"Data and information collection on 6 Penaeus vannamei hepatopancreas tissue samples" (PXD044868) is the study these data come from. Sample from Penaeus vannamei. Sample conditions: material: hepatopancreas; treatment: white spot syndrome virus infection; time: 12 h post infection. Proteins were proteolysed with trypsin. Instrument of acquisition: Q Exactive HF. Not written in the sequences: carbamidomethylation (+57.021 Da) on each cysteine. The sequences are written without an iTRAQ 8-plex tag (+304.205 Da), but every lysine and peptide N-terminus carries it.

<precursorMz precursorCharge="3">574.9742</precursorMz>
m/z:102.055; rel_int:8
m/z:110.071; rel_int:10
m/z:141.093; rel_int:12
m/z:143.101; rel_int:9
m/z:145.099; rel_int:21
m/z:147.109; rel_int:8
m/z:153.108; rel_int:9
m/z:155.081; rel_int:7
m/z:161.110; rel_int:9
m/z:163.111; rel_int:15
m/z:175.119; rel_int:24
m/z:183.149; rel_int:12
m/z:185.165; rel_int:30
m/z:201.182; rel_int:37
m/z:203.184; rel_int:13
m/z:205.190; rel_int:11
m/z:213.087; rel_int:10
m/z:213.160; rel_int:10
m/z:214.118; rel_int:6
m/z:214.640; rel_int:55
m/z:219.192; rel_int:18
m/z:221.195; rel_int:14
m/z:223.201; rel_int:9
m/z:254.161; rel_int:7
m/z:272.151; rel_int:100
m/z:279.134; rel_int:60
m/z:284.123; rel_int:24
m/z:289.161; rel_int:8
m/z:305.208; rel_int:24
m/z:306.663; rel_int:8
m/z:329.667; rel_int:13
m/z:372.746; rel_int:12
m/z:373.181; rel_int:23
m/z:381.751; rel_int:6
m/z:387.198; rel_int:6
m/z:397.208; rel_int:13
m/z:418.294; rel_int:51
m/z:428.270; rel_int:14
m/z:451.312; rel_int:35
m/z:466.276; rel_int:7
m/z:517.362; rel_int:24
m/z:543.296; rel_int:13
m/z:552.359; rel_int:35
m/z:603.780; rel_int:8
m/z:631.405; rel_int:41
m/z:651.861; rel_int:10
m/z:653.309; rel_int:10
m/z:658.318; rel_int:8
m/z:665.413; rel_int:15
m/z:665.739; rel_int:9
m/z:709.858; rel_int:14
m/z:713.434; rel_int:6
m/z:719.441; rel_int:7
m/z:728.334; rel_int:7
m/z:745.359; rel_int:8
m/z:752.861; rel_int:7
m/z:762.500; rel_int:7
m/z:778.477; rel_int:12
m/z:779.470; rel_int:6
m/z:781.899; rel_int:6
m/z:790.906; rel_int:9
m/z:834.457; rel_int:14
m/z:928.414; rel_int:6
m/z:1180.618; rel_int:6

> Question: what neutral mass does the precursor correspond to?
Result 1721.901 Da; calc: (m/z − 1.00728) × 3.

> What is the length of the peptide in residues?
Number of residues: 12.

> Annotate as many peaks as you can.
[(175.119, "y1 +R"), (428.270, "y3 +RP"), (214.640, "y3++"), (543.296, "y4 +D"), (272.151, "y4++"), (658.318, "y5 +N[Deamidated]"), (329.667, "y5++"), (745.359, "y6 +S"), (373.181, "y6++"), (603.780, "y10++"), (653.309, "y11++ +V"), (418.294, "b1 +I"), (517.362, "b2 +V"), (631.405, "b3 +N"), (778.477, "b4 +F"), (1180.618, "b8"), (254.161, "y2-H2O"), (728.334, "y6-NH3"), (928.414, "y8-NH3"), (102.055, "immonium E")]

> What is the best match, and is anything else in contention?
IVNFAESN[Deamidated]DRPR
ID confidence: very strong, 99%

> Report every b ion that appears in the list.
b1, b2, b3, b4 and b8.

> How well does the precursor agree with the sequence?
Calculated m/z: 574.9741; error: +0.2 ppm.

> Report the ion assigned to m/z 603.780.
Ion: y10++. m/z: 603.780. Corresponds to the last 10 residues (NFAESNDRPR), charge 2+.